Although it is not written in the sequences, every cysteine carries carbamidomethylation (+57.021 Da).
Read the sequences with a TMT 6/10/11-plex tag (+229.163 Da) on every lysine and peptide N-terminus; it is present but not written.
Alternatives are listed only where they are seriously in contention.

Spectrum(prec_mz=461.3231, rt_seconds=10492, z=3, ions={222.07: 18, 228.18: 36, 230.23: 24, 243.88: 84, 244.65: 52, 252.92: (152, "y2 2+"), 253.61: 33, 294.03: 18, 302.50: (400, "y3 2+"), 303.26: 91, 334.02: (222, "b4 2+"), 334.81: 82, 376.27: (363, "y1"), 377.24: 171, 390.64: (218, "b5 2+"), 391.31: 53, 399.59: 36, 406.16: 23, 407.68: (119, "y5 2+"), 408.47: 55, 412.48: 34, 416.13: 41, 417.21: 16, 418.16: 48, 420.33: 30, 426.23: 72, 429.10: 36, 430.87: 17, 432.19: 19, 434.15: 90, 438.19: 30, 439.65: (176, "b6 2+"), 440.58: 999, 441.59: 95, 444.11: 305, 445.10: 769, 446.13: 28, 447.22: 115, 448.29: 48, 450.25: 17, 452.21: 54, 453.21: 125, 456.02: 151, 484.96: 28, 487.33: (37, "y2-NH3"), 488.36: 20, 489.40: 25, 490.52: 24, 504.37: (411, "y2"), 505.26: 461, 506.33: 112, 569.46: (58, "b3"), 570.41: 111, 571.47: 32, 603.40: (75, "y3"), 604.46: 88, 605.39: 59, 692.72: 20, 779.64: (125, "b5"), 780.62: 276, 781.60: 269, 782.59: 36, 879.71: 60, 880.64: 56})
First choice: ILLPIVQK (confidence 99%)
Mods: only the fixed ones | Molecular formula: C61[13C]8H122N12[15N]2O14 | Calculated mass: 1380.9474 Da | Matched intensity: 30% | Backbone bonds with an ion: 5 of 7 | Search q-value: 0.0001 | Protein match: DNA annealing helicase and endonuclease ZRANB3 (ZRANB3, Q5FWF4) | Protein positions: 172-179 | Taxon: Homo sapiens | Precursor neutral mass: 1380.947 Da | Order not shown by the fragments: I1-L3

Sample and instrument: This one is from Homo sapiens. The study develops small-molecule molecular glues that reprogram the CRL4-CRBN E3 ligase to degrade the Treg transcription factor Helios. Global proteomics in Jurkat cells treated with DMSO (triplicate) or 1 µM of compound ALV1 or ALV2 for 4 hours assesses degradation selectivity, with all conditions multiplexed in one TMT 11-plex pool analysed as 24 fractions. Experimental condition: run type: fraction series; strain: Jurkat; material: cells; health: T-cell acute lymphoblastic leukemia cell line; time: 4 hours; tmt channels: vehicle (DMSO) x3, ALV1 1 µM, ALV2 1 µM; fraction: 8. The proteins underwent trypsin digestion. Note that the data were acquired on Orbitrap Fusion Lumos with CID fragmentation. Fragment m/z values are accurate only to about 0.5.